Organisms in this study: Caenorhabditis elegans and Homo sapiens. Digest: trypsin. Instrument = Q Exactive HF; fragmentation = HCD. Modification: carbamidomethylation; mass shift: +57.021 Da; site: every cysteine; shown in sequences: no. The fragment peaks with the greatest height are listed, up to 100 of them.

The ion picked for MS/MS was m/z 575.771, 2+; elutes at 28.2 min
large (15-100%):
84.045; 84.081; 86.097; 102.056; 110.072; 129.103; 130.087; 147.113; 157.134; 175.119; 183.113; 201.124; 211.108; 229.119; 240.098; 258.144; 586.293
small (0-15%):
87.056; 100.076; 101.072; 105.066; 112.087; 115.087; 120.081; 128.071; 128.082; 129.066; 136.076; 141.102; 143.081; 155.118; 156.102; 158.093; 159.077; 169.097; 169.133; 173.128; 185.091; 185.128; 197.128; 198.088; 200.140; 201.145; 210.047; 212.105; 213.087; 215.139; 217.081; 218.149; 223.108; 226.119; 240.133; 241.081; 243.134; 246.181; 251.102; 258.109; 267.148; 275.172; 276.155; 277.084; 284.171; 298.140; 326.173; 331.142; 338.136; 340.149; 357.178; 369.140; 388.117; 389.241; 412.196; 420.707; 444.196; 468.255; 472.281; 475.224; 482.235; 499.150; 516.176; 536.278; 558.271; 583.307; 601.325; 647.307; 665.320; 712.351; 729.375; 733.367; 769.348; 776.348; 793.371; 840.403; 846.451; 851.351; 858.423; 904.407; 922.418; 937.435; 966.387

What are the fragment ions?
147.113 = y1; 276.155 = y2; 389.241 = y3; 536.278 = y4; 665.320 = y5; 793.371 = y6; 922.418 = y7; 229.119 = b2; 129.103 = y1-H2O; 130.087 = y1-NH3; 258.144 = y2-H2O; 647.307 = y5-H2O; 729.375 = y6-CH4SO; 776.348 = y6-NH3; 858.423 = y7-CH4SO; 904.407 = y7-H2O; 211.108 = b2-H2O; 340.149 = b3-H2O; 102.056 = a1; 201.124 = a2; 357.178 = VEQ internal; 84.045 = immonium E-H2O; 84.081 = immonium K-NH3; 86.097 = immonium L/I; 101.072 = immonium Q

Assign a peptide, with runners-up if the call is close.
EVEQEM(ox)LEK, 0.99